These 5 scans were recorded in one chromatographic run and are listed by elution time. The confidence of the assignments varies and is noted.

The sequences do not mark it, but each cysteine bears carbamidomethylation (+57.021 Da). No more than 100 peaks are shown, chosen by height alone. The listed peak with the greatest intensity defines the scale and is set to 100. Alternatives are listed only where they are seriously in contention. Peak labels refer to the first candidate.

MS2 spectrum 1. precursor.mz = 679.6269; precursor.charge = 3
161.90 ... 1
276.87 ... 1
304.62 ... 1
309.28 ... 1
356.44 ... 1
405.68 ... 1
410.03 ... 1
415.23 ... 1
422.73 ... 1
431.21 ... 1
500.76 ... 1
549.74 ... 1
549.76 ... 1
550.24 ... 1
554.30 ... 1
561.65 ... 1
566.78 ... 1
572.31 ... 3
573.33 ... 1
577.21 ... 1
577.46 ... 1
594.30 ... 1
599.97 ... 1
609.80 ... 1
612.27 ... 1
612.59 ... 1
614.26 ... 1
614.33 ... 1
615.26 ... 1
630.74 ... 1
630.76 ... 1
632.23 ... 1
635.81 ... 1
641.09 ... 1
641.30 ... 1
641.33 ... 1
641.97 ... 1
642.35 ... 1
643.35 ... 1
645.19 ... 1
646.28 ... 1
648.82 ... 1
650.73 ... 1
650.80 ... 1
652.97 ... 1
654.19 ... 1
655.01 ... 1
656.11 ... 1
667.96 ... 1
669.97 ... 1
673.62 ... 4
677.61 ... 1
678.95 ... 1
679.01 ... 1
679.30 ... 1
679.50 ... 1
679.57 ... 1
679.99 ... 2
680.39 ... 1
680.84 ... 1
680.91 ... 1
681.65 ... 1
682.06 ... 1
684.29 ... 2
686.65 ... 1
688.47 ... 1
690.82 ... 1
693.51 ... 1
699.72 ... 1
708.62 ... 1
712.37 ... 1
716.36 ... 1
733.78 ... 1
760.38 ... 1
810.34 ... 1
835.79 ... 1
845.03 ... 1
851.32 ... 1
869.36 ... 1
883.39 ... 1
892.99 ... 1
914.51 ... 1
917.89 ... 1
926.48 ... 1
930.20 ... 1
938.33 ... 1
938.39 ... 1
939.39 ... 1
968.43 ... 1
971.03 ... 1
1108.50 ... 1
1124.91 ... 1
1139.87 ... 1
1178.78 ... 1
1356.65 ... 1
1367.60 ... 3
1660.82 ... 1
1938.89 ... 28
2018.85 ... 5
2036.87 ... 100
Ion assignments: y(5) at 572.31, y(7) +AS(+79.97) at 810.34, y(7)++ at 405.68, y(8) +E at 939.39, y(16)++ at 968.43, b(9)++ at 549.74, b(10)++ +E at 614.26, y(5)-H2O at 554.30, y(6)-H3PO4 at 641.33, y(7)-H3PO4 at 712.37, y(11)-H2O++ at 612.27, y(12)-NH3++ at 690.82, b(9)-H3PO4++ at 500.76, b(12)-H3PO4 at 1367.60, b(12)-H3PO4++ at 684.29, precursor-H2O+++ at 673.62, precursor at 2036.87, b(9)++ isotope at 550.24
Rank 1: TT(+79.97)VEERKSSEAS(+79.97)PTAQR [less likely, 20%] or T(+79.97)TVEERKSSEAS(+79.97)PTAQR [less likely, 15%] or TTVEERKS(+79.97)SEAS(+79.97)PTAQR [less likely, 10%] or TTVEERKSS(+79.97)EAS(+79.97)PTAQR [less likely, 10%]

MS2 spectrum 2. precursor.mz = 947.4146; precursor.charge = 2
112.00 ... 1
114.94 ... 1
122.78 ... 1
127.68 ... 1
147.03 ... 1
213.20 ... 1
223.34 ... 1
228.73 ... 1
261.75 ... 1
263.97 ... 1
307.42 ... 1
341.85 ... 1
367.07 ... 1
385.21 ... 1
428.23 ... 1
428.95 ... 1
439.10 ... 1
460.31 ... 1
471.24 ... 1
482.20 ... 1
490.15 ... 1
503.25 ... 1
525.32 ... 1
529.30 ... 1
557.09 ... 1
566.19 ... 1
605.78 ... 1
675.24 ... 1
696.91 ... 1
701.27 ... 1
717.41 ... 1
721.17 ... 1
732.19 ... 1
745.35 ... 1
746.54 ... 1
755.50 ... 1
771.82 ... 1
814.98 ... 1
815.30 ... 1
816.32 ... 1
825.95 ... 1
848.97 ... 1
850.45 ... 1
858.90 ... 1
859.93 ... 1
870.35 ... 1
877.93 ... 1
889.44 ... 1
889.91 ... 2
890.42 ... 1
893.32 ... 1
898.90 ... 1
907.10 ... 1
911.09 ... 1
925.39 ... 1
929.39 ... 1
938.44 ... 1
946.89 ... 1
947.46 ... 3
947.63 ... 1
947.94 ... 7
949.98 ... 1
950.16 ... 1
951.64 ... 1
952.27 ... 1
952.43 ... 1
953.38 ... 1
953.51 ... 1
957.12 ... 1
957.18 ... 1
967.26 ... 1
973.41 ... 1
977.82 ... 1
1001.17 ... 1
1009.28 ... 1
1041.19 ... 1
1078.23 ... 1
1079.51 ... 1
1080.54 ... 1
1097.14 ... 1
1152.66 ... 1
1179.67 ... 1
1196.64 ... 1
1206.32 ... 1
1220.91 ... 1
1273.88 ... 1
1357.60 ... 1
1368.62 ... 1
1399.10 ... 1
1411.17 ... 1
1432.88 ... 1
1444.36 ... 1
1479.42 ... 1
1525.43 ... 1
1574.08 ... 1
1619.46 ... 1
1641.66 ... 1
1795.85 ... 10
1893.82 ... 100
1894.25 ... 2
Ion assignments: y(5) at 503.25, y(11) at 1079.51, b(7) at 815.30, b(4)-H2O at 428.23, precursor at 1893.82
Rank 1: RTTSSS(+79.97)DLTTSSSSSGPR [less likely, 10%] or RTTSS(+79.97)SDLTTSSSSSGPR [less likely, 5%] or RTTS(+79.97)SSDLTTSSSSSGPR [less likely, 5%] or RTTSSSDLTTS(+79.97)SSSSGPR [less likely, 5%]

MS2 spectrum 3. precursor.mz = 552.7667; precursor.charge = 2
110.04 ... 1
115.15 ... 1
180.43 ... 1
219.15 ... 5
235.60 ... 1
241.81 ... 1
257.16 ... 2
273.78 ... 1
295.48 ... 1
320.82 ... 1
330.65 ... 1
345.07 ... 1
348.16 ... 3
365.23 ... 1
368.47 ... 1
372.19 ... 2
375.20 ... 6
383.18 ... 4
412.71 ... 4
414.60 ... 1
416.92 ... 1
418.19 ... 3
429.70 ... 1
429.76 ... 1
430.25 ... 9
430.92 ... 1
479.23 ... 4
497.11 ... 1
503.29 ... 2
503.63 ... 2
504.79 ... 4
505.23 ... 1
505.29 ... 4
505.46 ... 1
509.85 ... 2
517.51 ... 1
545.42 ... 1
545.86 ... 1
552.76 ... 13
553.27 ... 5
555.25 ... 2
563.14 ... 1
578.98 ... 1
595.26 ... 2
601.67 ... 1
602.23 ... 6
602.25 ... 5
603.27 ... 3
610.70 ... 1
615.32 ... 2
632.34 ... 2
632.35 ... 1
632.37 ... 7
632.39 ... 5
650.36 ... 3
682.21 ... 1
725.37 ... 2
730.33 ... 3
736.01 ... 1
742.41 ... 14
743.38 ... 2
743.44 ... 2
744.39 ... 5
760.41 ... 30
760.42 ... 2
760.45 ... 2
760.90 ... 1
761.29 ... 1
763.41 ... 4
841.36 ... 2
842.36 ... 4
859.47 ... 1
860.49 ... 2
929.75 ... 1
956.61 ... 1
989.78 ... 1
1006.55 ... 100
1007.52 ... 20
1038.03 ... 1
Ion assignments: y(4) at 602.23, y(5) +K at 730.33, y(6)++ +Q at 429.70, y(7)++ +V at 479.23, b(3) +FVQ at 375.20, b(6) +KPY at 763.41, y(5)-H3PO4 at 632.35, y(6)-H3PO4 at 760.41, y(6)-NH3 at 841.36, y(7)-H3PO4 at 859.47, precursor++ at 552.76, precursor++ isotope at 553.27
Rank 1: FVQKPYS(+79.97)R [almost certain, 99%]
Mods: phosphorylation on S7; Theoretical neutral mass: 1103.5165 Da

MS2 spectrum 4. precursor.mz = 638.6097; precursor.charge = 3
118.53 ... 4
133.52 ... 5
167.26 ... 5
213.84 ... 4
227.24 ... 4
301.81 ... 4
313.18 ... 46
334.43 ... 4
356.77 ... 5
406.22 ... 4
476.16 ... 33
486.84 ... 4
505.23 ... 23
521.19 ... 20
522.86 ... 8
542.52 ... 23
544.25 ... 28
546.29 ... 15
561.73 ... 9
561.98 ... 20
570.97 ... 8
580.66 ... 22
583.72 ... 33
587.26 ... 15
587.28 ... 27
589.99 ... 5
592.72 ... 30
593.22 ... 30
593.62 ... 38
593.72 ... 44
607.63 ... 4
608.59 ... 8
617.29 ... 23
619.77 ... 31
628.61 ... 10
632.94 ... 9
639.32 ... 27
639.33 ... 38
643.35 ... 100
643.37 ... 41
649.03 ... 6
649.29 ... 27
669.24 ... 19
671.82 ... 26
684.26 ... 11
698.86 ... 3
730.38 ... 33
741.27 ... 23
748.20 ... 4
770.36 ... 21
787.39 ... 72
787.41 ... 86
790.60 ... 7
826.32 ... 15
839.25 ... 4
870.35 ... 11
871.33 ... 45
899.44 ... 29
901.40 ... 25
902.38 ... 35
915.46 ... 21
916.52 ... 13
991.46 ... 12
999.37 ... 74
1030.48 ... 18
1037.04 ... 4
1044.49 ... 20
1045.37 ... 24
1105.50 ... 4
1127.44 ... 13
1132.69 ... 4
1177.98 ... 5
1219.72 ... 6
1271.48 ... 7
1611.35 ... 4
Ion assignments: y(4) at 546.29, y(5) +P at 643.35, y(6) +S at 730.38, y(7) +G at 787.39, y(8) +Q at 915.46, y(9) +E at 1044.49, y(10)++ +E at 587.28, b(5) at 684.26, b(6) +G at 741.27, b(8) +EE at 999.37, b(9) +Q at 1127.44, b(10)++ +G at 592.72, b(11) +S at 1271.48, b(15)++ at 870.35, y(5)-H2O++ at 313.18, y(7)-NH3 at 770.36, b(8)-H3PO4 at 901.40, b(10)-H2O++ at 583.72, b(11)-H3PO4++ at 587.26, precursor-NH3+++ at 632.94
Rank 1: RSS(+79.97)LCGEEQGSPEELR [about even, 55%] or RS(+79.97)SLCGEEQGSPEELR [about even, 45%]

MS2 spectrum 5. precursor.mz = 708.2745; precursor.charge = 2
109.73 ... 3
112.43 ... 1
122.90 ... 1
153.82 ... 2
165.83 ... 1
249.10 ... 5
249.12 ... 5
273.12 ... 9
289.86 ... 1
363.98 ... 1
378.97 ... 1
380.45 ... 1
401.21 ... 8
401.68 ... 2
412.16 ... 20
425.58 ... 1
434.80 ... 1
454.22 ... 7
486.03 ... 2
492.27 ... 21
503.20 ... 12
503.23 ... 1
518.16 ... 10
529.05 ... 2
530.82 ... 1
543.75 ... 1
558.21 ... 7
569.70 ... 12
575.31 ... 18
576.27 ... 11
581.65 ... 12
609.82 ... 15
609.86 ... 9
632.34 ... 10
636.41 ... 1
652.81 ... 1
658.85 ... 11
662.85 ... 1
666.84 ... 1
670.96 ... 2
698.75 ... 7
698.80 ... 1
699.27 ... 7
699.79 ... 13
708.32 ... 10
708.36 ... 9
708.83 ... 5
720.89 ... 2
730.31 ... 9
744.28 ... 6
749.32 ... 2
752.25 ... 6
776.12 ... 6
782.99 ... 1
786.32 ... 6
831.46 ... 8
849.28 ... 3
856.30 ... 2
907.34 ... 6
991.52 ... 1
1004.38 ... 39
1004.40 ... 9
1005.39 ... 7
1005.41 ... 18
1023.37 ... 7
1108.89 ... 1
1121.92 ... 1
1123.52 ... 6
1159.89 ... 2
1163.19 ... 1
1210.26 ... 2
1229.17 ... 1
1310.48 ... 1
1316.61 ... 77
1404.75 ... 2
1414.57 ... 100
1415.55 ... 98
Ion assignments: y(6) at 744.28, y(7) +Y at 907.34, y(8) +P at 1004.38, b(3) +(-17.03)-QHY at 412.16, b(7) at 786.32, y(2)-NH3 at 273.12, precursor-H2O++ at 699.27, precursor at 1415.55, y(8) isotope at 1005.39
Rank 1: (-17.03)-QHYPYGGPY(+79.97)DR [more likely than not, 80%] or (-17.03)-QHYPY(+79.97)GGPYDR [less likely, 5%]

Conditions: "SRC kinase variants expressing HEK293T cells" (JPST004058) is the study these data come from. Sample species: Homo sapiens. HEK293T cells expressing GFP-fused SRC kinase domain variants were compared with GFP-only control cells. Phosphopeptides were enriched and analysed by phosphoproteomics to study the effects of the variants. Experimental condition: strain: HEK293T; material: cell lysate; extract: TiO2 phosphopeptide enrichment. The protease used was trypsin.